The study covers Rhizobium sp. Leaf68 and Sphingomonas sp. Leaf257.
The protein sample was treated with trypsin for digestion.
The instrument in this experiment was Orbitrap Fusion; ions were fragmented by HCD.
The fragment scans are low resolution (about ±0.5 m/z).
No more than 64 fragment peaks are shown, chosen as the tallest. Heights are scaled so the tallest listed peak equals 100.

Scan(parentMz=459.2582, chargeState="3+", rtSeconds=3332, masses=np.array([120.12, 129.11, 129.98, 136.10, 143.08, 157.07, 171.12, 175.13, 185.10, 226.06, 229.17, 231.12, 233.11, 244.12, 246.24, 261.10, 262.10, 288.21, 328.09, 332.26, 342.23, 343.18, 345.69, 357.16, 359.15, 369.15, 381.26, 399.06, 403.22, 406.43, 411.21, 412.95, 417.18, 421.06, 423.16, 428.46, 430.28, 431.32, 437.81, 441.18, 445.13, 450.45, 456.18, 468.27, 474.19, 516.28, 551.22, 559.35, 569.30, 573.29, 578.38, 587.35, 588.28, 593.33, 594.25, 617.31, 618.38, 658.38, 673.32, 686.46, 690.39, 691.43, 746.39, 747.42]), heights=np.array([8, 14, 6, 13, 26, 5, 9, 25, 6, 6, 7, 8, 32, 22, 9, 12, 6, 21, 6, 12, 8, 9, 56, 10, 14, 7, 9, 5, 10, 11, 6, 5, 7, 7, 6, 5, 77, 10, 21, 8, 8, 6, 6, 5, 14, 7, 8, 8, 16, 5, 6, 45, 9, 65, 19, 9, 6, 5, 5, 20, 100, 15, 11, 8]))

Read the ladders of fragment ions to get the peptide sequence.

Precursor m/z 459.2582, charge 3+, neutral mass 1374.753 Da.

y fragments, read from the C-terminus, starting with one water and one proton (19.018):
y1 175.13: +156.11 = R
y2 246.24: +71.11 = A
y3 359.15: +112.91 = L/I
y4 430.28: +71.13 = A
y5 593.33: +163.05 = Y
y6 690.39: +97.06 = P
Going from the last y ion to the whole peptide (MH+): 685.37 = a gap that this step does not resolve

With a proton (1.007) as the starting point, the b ladder from the N-terminus reads:
b2 244.12: +243.11 = tentatively D + K/Q, or E + N, or G + W, or R + S, order unknown
b4 474.19: +230.07 = tentatively D + D, or E + T, or M + V, order unknown
b5 587.35: +113.16 = L/I
b6 686.46: +99.11 = V

The steps fix [243.11][230.07]LVPYALAR, where a mass stands for residues that they leave open. Mass does not tell L from I, so L stands for either.

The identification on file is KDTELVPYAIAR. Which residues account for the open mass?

The gap of 243.11 is KD, calculated 243.122.
The gap of 230.07 is TE, calculated 230.090.
Peptide mass: 1374.751 Da (calculated).

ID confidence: 99%
Peak assignments: 175.13: y1, 246.24: y2, 359.15: y3, 430.28: y4, 593.33: y5, 690.39: y6, 345.69: y6^2, 516.28: y9^2, 244.12: b2, 474.19: b4, 587.35: b5, 686.46: b6, 157.07: y1-H2O, 229.17: y2-NH3, 342.23: y3-NH3, 673.32: y6-NH3, 456.18: b4-H2O, 569.30: b5-H2O, 559.35: a5, 136.10: Imm-Y, 431.32: y4 iso1, 588.28: b5 iso1, 594.25: y5 iso1, 691.43: y6 iso1